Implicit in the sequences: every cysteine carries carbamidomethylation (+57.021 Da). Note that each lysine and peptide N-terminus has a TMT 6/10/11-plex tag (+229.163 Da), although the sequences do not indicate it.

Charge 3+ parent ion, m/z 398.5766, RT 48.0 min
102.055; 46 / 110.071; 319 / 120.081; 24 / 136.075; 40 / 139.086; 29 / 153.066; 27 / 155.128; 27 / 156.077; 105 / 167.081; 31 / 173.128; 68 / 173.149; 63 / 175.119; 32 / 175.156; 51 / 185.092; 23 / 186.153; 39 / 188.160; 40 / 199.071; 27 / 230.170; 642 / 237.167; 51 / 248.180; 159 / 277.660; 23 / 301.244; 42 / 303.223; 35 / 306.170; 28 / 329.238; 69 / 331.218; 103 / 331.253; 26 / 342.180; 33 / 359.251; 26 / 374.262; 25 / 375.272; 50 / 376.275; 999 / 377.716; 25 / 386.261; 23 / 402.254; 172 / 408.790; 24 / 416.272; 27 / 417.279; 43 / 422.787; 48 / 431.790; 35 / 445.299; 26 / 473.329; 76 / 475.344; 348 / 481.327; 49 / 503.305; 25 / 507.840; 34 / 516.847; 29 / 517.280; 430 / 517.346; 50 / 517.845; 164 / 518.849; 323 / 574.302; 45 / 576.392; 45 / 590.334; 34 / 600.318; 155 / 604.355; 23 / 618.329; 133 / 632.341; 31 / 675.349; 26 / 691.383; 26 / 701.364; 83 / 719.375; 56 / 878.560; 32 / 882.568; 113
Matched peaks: y1 at 376.275; y2 at 475.344; y3 at 576.392; b1 at 331.218; b2 at 402.254; b3 at 517.280; b4 at 618.329; b5 at 719.375; y1-NH3 at 359.251; b4-H2O at 600.318; b5-H2O at 701.364; a1 at 303.223; a2 at 374.262; a4 at 590.334; a5 at 691.383; cleaved tag at 230.170
Possible identities:
1. TADTTVK (0.99)
PTMs: only the fixed ones
Formula: C46[13C]8H94N10[15N]2O17
Monoisotopic mass: 1192.7069 Da
Precursor mass error: +0.9 ppm
Intensity explained: 55%
Backbone bonds with an ion: 6 of 6
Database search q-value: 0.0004
Protein match: Deoxyribonuclease-1 (DNASE1, Q4AEE3)
Protein's organism: Equus caballus
Precursor neutral mass: 1192.708 Da
Order taken from the database: none

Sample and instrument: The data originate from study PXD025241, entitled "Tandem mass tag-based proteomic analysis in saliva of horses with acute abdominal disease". The sample was prepared from Equus caballus. The study asks how the salivary proteome of horses changes with acute abdominal disease, to find possible biomarkers. Saliva from diseased horses and healthy horses was labelled with TMT 6-plex and run in multiplexed sets, each containing a pooled internal standard. Saliva collected by Salivette; acetone precipitation, DTT reduction, iodoacetamide alkylation, trypsin digestion, TMT 6-plex labelling with pooled internal standard; nano-LC (UltiMate 3000 RSLCnano) with Q Exactive Plus MS/MS. Digested with trypsin. The mass spectrometer used for acquisition was Q Exactive Plus.